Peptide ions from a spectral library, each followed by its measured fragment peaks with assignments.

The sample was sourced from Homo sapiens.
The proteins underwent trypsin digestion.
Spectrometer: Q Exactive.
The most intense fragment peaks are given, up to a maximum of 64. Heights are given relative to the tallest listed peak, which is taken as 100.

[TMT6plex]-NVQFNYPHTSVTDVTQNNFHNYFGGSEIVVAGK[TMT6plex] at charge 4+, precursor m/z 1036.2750
110.071=50% = immonium H,120.081=22% = immonium F,136.076=36% = immonium Y,
166.061=6%,176.160=4%,187.108=3% = internal SV,
188.160=4%,207.124=20% = internal PH-CO,217.082=3% = internal TD,
229.093=3% = internal NN,230.170=37% = whole tag,235.119=36% = internal PH,
239.114=4% = internal HT,250.119=5%,252.109=11% = internal HN,
262.118=9% = internal FN,316.150=3% = internal VTD,316.218=4% = a1,
336.167=4% = internal PHT,344.213=25% = b1,376.276=14% = y1,
397.161=4%,399.180=4% = internal NFH,405.187=3%,
415.172=3% = internal HNY,415.286=13% = a2,433.298=46% = y2,
443.282=29% = b2,460.309=5%,504.257=3%,
504.335=51% = y3,543.346=6% = a3,571.340=63% = b3,
603.403=37% = y4,690.415=9% = a4,702.472=25% = y5,
718.409=34% = b4,738.342=4%,787.429=7%,
804.457=11% = a5,815.427=4% = b5-NH3,815.556=9% = y6,
832.451=100% = b5,967.517=26% = a6,978.490=5% = b6-NH3,
995.515=72% = b6,1088.655=4% = y9,1145.674=10% = y10,
1201.632=9% = a8,1229.626=16% = b8,1292.744=6% = y11,
1302.679=3% = a9,1312.666=5% = b9-H2O,1330.674=10% = b9,
1381.683=6%,1399.696=12% = b10-H2O,1417.710=4% = b10,
1498.767=6% = b11-H2O,1516.774=4% = b11,1617.824=3% = b12,
1714.844=6% = b13-H2O,1732.851=21% = b13,1831.924=4% = b14,
1914.955=4% = b15-H2O
Estimated probability: 99%

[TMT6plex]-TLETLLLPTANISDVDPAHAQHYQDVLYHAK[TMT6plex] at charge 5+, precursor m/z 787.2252
110.071=38% = immonium H,136.076=7% = immonium Y,171.113=18% = internal PT-CO,
173.092=4% = internal TA,178.247=8%,181.097=25% = internal PT-H2O,
186.087=9% = internal AN,199.108=14% = internal PT,200.139=13% = internal NI-CO,
209.103=8% = internal AH,228.134=5% = internal NI,230.170=20% = whole tag,
252.134=14% = internal PTA-H2O,270.145=9% = internal PTA,273.135=5% = internal HY-CO,
287.135=8% = internal TAN,297.119=4%,301.130=8% = internal HY,
306.156=7% = internal PAH,331.218=11% = b1,337.162=7% = internal HAQ,
339.166=7%,367.161=6%,376.276=37% = y1,
377.193=5% = internal PAHA,384.188=25% = internal PTAN,417.162=5% = internal SDVD,
444.302=12% = b2,447.313=72% = y2,469.277=8%,
497.272=10% = internal PTANI,505.252=8% = internal PAHAQ,544.216=5% = internal HYQD,
573.345=35% = b3,584.372=72% = y3,630.366=7%,
642.311=7% = internal PAHAQH,646.397=9% = a4,656.382=34% = b4-H2O,
674.392=100% = b4,711.379=5%,743.450=7%,
747.435=42% = y4,759.482=23%,769.466=26% = b5-H2O,
860.520=24% = y5,872.565=9% = a6,880.370=4%,
899.563=5%,900.561=97% = b6,959.589=17% = y6,
1013.644=28% = b7,1048.459=23%,1074.615=9% = y7,
1147.528=9%,1202.673=7% = y8,1262.557=5%,
1365.736=10% = y9,1464.616=9%,1502.795=12% = y10,
1701.894=11% = y12,1838.952=14% = y13,2007.041=37% = y15,
2423.202=4% = y19
Estimated probability: 99%

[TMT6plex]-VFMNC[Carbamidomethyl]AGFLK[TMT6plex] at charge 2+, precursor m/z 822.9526
100.097=2%,110.072=19%,120.081=12% = immonium F,
136.066=2%,173.137=4%,175.107=2%,
176.160=9%,188.160=8%,229.167=4%,
230.170=100% = whole tag,248.181=8%,301.244=23% = a1,
313.208=2%,313.243=2%,329.239=27% = b1,
345.195=4%,376.276=32% = y1,446.244=2%,
448.312=5% = a2,476.307=18% = b2,489.359=11% = y2,
494.335=4%,505.320=7%,508.331=10%,
538.605=2%,545.313=5%,571.850=2%,
579.352=4% = a3,599.404=7%,607.348=5% = b3,
618.403=2%,636.432=5% = y3,641.295=2%,
653.379=4%,655.941=6%,658.395=4%,
675.428=6%,688.413=5%,693.453=9% = y4,
709.385=6%,718.903=4%,721.388=7% = b4,
764.484=4% = y5,768.437=6%,790.971=2%,
824.974=2%,853.425=4% = a5,881.417=5% = b5,
901.521=12%,924.495=4%,952.465=3% = b6,
1009.478=7% = b7,1015.651=2%,1038.563=2% = y7,
1128.551=5% = a8,1155.663=3%,1156.544=5% = b8,
1169.605=2% = y8,1225.793=12%,1269.622=2% = b9,
1316.664=4% = y9,1338.868=8%,1415.717=2%,
1487.779=6%
Estimated probability: 99%

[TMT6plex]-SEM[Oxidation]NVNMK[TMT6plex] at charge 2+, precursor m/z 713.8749
100.094=1%,159.118=1%,175.140=1%,
176.160=6%,186.152=1%,188.160=8%,
230.170=45% = whole tag,273.215=1%,289.206=7% = a1,
317.201=10% = b1,331.253=2%,360.243=2%,
376.276=11% = y1,418.250=11% = a2,446.246=12% = b2,
469.890=1%,490.309=3%,507.319=8% = y2,
529.280=2% = b3-CH4SO,565.342=1%,589.315=6%,
613.349=1%,615.336=3%,621.361=14% = y3,
637.856=1%,643.321=10% = b4-CH4SO,645.299=1%,
660.378=1%,672.874=2%,673.361=8%,
681.977=1%,706.363=5%,720.421=5% = y4,
742.392=8% = b5-CH4SO,759.406=1%,817.446=1% = y5-NH3,
834.468=4% = y5,856.436=9% = b6-CH4SO,917.502=4% = y6-CH4SO,
987.477=3% = b7-CH4SO,1005.480=2%,1046.558=2% = y7-CH4SO,
1133.574=6%,1150.408=1%,1187.594=6%,
1202.289=1%,1204.618=21%,1268.614=1%,
1269.624=3%,1276.715=8%,1291.709=18%,
1362.746=100%
Estimated probability: 99%

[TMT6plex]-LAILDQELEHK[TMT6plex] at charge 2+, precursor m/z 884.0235
110.063=16%,167.028=7%,173.133=7%,
173.464=7%,230.170=100% = whole tag,237.042=8%,
315.259=12% = a1,343.254=38% = b1,376.275=45% = y1,
414.293=54% = b2,513.336=27% = y2,527.369=31% = b3,
580.328=7%,755.478=33% = b5,808.661=8%,
847.195=8%,995.544=8% = b7-NH3,1012.571=16% = b7,
1240.672=9% = y8
Estimated probability: 99%

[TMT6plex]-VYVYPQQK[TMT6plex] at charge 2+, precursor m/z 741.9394
100.097=2%,101.066=1%,101.095=1%,
110.071=5%,115.081=2%,120.076=3%,
132.135=2%,136.076=7% = immonium Y,158.085=1%,
159.125=1%,173.141=1%,175.112=3%,
175.148=1%,176.160=8%,186.153=2%,
188.160=16%,226.119=5% = internal PQ,229.167=2%,
229.186=1%,230.170=100% = whole tag,235.144=4% = internal YV-CO,
243.144=1%,248.181=3%,263.139=2% = internal YV,
274.187=2%,299.192=4%,301.244=20% = a1,
315.259=5%,328.254=1%,329.182=2%,
329.239=29% = b1,334.172=1%,343.254=4%,
354.177=4% = internal PQQ,358.229=2%,376.276=13% = y1,
386.224=5%,456.231=3%,457.297=2%,
464.306=6% = a2,485.291=4%,487.308=3% = y2-NH3,
492.302=35% = b2,504.334=10% = y2,560.361=6%,
563.375=7% = a3,571.318=2%,572.362=1%,
591.370=21% = b3,615.366=3% = y3-NH3,631.398=2%,
667.373=1%,694.408=2%,710.393=2%,
726.439=4% = a4,729.446=29% = y4,735.383=1%,
754.433=9% = b4,852.444=2%,892.508=10% = y5,
991.573=2% = y6,1077.533=2%,1154.643=2% = y7,
1325.730=2%
Estimated probability: 99%